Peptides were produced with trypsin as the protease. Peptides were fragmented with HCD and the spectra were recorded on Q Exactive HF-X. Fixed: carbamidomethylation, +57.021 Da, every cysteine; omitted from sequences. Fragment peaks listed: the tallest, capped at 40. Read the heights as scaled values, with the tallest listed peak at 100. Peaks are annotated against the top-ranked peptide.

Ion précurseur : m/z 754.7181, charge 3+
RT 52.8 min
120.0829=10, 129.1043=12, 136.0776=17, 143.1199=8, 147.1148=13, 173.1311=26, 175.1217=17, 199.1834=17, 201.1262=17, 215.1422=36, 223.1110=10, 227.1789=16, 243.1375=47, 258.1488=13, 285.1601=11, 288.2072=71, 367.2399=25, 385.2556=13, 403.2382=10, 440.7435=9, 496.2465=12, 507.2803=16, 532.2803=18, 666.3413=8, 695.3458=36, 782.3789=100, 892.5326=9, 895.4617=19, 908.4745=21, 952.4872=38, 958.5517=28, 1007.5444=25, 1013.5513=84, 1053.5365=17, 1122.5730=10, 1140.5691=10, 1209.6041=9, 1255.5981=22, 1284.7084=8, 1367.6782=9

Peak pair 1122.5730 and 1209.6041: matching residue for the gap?
Spacing 87.0311 -> serine (S), residue mass 87.0320.

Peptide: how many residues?
Peptide length = 20 residues.

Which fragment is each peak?
y1 +R 175.1217, y2 +I 288.2072, y3 +D 403.2382, y4 +E 532.2803, y5 +Y 695.3458, y6 +S 782.3789, y7 +L 895.4617, y8 +G 952.4872, y9 +T 1053.5365, y10 +S 1140.5691, y11 +N[+0.9840] 1255.5981, b2 +LE 243.1375, b8 908.4745, b9 +V 1007.5444, b10 +N[+0.9840] 1122.5730, b11 +S 1209.6041, b13 +TG 1367.6782, a2 215.1422, int LS-CO 173.1311, int LS 201.1262, int GLS 258.1488, imm F 120.0829, imm Y 136.0776

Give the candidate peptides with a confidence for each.
LELGPHNFVN[+0.9840]STGLSYEDIR
Certainty: very high, 99%